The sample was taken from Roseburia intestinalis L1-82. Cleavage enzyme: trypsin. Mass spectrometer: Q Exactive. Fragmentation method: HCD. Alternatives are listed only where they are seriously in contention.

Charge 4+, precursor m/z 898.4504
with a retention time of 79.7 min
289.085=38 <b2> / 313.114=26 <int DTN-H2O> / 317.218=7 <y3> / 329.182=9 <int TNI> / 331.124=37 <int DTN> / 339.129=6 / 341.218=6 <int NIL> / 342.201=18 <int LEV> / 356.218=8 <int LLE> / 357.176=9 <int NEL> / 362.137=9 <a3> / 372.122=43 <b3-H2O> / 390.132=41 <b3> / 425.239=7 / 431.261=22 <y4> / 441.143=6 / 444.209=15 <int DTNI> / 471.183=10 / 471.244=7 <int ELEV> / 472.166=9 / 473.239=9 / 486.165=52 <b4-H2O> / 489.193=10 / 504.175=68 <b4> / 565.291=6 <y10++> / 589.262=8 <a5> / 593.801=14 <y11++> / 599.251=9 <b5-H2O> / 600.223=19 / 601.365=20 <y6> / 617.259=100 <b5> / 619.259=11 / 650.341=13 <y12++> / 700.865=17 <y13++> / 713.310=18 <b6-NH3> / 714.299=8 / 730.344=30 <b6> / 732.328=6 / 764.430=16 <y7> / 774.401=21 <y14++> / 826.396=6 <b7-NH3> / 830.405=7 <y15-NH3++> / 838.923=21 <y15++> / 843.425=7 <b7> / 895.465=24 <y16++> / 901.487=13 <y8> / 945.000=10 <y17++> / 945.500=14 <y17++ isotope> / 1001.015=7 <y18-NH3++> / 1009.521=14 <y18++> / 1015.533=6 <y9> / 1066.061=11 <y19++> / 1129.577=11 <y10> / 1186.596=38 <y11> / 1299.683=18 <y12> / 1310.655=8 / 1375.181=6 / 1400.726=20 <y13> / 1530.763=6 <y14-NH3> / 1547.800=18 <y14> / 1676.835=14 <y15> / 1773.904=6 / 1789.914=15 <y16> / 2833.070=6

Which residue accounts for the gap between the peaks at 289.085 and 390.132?
Gap 101.047: threonine (T), residue mass 101.048.

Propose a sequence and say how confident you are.
(ac)-MDTNILLESGTNELEVLEFTLGNNHYGINVAK
How sure: firm, 99%

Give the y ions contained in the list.
y3, y4, y6, y7, y8, y9, y10, y11, y12, y13, y14, y15, y16, y17, y18 and y19.

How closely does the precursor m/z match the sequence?
Compared with the calculated m/z (898.4475), the error amounts to +3.2 ppm.

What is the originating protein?
Stage 0 sporulation protein A homolog (cheV, C7G6V9), residues 1 to 32.

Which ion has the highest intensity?
m/z 617.259, ion b5, the first 5 residues (MDTNI), charge 1+.